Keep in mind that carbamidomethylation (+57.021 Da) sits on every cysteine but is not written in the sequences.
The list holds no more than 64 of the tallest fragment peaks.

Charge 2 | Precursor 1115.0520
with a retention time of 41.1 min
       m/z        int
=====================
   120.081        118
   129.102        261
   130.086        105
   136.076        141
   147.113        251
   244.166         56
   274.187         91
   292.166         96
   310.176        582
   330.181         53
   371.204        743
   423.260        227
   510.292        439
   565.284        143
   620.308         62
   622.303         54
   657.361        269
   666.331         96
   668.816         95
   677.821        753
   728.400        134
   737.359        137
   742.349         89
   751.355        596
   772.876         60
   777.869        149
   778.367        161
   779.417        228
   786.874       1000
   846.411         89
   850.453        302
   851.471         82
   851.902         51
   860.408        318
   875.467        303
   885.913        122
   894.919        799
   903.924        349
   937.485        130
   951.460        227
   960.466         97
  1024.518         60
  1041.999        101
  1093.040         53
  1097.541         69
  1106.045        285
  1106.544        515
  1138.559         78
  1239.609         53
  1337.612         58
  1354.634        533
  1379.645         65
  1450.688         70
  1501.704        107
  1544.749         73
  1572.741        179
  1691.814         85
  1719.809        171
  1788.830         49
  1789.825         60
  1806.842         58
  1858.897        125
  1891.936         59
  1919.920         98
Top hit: RVDGHTLASSNTDFAFSLYK - 0.99
Elemental formula: C99H149N27O32
Monoisotopic mass: 2228.0862 Da
Bonds covered: 16 of 19
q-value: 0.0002
What each peak is:
* 147.11 = y1+
* 310.18 = y2+
* 423.26 = y3+
* 510.29 = y4+
* 657.36 = y5+
* 728.40 = y6+
* 875.47 = y7+
* 1379.65 = y12+
* 1450.69 = y13+
* 1858.90 = y17+
* 371.20 = b3+
* 565.28 = b5+
* 666.33 = b6+
* 779.42 = b7+
* 850.45 = b8+
* 937.49 = b9+
* 1024.52 = b10+
* 1138.56 = b11+
* 1239.61 = b12+
* 620.31 = b12++
* 1354.63 = b13+
* 677.82 = b13++
* 1501.70 = b14+
* 751.36 = b14++
* 1572.74 = b15+
* 786.87 = b15++
* 1719.81 = b16+
* 860.41 = b16++
* 1806.84 = b17+
* 903.92 = b17++
* 1919.92 = b18+
* 960.47 = b18++
* 1042.00 = b19++
* 129.10 = y1-H2O+
* 130.09 = y1-NH3+
* 292.17 = y2-H2O+
* 1337.61 = b13-NH3+
* 668.82 = b13-H2O++
* 742.35 = b14-H2O++
* 777.87 = b15-H2O++
* 778.37 = b15-NH3++
* 851.90 = b16-NH3++
* 1788.83 = b17-H2O+
* 1789.83 = b17-NH3+
* 894.92 = b17-H2O++
* 951.46 = b18-H2O++
* 1544.75 = a15+
* 1691.81 = a16+
* 1891.94 = a18+
* 1106.05 = p-H2O++
* 1106.54 = p-NH3++
* 120.08 = F immonium
* 136.08 = Y immonium

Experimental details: Protease used: trypsin. Spectrometer: Q Exactive HF-X.